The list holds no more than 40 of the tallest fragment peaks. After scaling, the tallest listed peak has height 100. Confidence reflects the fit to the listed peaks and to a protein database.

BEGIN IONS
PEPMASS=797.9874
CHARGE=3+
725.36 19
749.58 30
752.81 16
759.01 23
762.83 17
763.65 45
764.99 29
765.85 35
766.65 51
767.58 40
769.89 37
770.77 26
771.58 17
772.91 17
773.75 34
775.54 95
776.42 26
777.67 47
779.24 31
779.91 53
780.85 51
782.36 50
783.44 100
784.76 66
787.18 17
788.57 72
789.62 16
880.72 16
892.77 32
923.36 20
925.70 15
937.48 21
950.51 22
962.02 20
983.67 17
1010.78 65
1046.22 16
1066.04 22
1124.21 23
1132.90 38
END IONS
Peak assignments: {"1010.78": "y18²⁺", "1132.90": "y20²⁺", "1066.04": "b19²⁺ or y19-H2O²⁺", "937.48": "b17²⁺", "962.02": "y17²⁺", "725.36": "a7", "787.18": "b14²⁺", "762.83": "y13²⁺"}
Match: KDEPPADDDDDEDDSDVKEDK
P(correct): 0.90
Modified residues: none | Elemental formula: C94H142N24O49 | Precursor mass error: +1.9 ppm | Intensity explained: 16% | Neutral mass: 2390.940 Da

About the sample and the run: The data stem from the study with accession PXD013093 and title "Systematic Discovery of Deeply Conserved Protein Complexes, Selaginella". Sample: Selaginella moellendorffii. Digestion was done with trypsin. Spectrometer: Orbitrap Fusion Lumos. Fragment masses are of low resolution, good to about 0.5 m/z.